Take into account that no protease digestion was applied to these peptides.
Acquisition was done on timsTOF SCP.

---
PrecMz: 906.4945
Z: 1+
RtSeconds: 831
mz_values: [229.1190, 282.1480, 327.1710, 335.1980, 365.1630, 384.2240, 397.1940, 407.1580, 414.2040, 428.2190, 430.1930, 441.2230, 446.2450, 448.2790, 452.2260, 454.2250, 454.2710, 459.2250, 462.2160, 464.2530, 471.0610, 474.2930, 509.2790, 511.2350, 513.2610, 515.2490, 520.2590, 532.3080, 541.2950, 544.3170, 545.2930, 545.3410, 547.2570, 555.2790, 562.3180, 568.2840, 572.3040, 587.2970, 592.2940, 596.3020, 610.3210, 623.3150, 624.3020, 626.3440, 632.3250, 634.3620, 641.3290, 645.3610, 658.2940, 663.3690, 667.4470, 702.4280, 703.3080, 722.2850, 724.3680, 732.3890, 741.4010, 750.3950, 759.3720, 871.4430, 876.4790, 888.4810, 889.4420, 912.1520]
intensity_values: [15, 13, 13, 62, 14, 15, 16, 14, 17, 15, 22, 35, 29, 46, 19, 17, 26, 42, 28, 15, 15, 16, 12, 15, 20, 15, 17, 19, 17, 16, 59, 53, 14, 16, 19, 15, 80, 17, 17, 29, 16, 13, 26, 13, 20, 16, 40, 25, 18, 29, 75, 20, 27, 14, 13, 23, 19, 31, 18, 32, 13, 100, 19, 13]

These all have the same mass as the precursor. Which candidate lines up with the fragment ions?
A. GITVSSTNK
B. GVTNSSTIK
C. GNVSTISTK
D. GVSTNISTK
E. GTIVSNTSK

Chosen: D (GVSTNISTK). A count of matched b and y ions gives 1 for A, 3 for B, 4 for C, 7 for D and 2 for E.

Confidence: 0.99
Assignments: [(888.48, "p-H2O"), (572.30, "b6"), (335.20, "y3"), (545.29, "y5-NH3"), (448.28, "y4"), (459.23, "b5"), (641.33, "b7-H2O"), (441.22, "b5-H2O"), (750.40, "y7"), (663.37, "y6"), (645.36, "y6-H2O"), (732.39, "y7-H2O"), (562.32, "y5"), (889.44, "p-NH3"), (555.28, "b6-NH3"), (544.32, "y5-H2O"), (327.17, "b4-H2O")]